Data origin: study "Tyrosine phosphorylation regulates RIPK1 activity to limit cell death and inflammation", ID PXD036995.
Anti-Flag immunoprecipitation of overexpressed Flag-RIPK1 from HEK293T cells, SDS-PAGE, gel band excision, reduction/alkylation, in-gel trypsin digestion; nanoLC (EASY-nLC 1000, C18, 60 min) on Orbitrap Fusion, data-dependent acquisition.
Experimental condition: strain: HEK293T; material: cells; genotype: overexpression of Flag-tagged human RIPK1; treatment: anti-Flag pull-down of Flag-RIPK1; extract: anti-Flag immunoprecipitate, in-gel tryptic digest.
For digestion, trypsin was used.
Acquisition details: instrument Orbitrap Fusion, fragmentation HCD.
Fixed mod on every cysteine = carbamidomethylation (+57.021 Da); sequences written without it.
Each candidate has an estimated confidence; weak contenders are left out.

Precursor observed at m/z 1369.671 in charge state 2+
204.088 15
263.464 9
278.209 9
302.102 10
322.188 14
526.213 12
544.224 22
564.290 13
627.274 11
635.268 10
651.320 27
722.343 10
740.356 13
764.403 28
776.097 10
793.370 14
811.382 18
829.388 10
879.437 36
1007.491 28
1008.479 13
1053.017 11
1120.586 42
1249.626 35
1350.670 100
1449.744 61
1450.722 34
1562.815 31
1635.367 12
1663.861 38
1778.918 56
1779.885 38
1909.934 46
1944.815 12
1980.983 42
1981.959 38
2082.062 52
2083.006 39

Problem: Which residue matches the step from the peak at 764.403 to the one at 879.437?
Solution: With a residue mass of 115.027, aspartate (D) matches the gap of 115.034.

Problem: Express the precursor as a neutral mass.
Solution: Result 2737.327 Da; calc: (m/z − 1.00728) × 2.

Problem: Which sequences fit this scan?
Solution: ELADDITAMDTLVTELQDLSNQFR (confidence 0.99)

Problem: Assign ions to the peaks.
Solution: y2 = 322.188, y4 = 564.290, y5 = 651.320, y6 = 764.403, y7 = 879.437, y8 = 1007.491, y9 = 1120.586, y10 = 1249.626, y11 = 1350.670, y12 = 1449.744, y13 = 1562.815, y14 = 1663.861, y15 = 1778.918, y16 = 1909.934, y17 = 1980.983, b5 = 544.224, b8 = 829.388, b5-H2O = 526.213, b7-H2O = 740.356, b8-H2O = 811.382, internal ADD = 302.102

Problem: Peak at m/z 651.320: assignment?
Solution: m/z 651.320: y5, the last 5 residues (SNQFR), charge 1+.

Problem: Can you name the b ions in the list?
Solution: b5 and b8.